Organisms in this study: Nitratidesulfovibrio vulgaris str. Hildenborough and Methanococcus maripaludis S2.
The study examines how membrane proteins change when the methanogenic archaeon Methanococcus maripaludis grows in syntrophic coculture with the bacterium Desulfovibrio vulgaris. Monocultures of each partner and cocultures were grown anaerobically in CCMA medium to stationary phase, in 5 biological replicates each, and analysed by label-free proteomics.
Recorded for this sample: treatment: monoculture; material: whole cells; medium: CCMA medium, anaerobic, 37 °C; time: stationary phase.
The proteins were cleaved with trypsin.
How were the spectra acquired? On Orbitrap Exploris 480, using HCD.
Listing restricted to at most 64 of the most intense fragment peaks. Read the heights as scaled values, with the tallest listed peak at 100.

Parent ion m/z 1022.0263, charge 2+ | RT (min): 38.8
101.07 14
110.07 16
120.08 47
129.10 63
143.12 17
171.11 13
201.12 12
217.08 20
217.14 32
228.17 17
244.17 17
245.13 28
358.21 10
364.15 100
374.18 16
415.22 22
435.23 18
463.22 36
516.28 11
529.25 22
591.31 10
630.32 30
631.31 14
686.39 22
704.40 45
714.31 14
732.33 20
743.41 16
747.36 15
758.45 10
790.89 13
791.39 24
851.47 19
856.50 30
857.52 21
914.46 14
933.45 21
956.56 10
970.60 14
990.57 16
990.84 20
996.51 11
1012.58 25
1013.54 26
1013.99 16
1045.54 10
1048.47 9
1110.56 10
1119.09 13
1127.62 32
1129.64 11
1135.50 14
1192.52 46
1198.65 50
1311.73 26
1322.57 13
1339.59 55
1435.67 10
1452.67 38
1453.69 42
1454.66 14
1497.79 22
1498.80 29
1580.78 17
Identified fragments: 244.17 y2; 358.21 y3; 516.28 y5; 630.32 y6; 743.41 y7; 856.50 y8; 1012.58 y10; 1127.62 y11; 1198.65 y12; 1311.73 y13; 1497.79 y15; 245.13 b2; 374.18 b3; 732.33 b7; 129.10 y1-H2O; 1110.56 y11-NH3; 591.31 y12-NH3 2+; 714.31 b7-H2O; 1580.78 b16-H2O; 217.14 a2; 1498.80 y15 isotope
Potential peptides:
1. MLETAGEIADGVLINASNPK (confidence 99%)
Elemental formula: C87H147N23O31S
Calculated monoisotopic mass: 2042.0354 Da
Error: +1.3 ppm
Matched intensity: 35%
Cleavages seen: 13 of 19
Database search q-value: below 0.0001
Protein match: 5,10-methylenetetrahydromethanopterin reductase (mer, Q6M159)
Location: 155-174
Residues whose order the peaks leave open: M1-L2, T4-A5, G6-E7, G11-V12, A16-S17, P19-K20